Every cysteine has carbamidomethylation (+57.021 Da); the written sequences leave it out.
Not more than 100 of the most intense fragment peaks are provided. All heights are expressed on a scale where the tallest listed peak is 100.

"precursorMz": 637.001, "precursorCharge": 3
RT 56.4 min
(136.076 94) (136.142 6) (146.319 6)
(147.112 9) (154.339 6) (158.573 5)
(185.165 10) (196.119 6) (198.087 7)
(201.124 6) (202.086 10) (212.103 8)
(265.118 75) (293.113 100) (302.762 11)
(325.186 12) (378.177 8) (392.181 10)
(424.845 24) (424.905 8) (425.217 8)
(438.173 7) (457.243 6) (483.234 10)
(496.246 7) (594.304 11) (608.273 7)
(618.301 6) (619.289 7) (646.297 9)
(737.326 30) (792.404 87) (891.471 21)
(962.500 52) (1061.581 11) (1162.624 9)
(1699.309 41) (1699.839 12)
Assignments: 136.076 imm(Y), 147.112 y1, 201.124 int TV, 265.118 a2, 293.113 b2, 392.181 b3, 457.243 y3, 483.234 int PTHF, 594.304 y4, 646.297 int PTHFY, 792.404 y6, 891.471 y7, 962.500 y8, 1061.581 y9, 1162.624 y10
Call: YEVIGANTVAVPTHFYK [99%]
Mods: none; Elemental formula: C90H133N21O25; Theoretical neutral mass: 1907.9781 Da; Neutral mass: 1907.981 Da

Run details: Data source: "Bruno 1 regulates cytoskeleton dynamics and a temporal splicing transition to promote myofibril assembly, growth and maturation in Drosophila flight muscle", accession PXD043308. Sample: Drosophila melanogaster. Recorded for this sample: material: flight muscle. Protease for the digest: trypsin. Acquired on Q Exactive HF with HCD.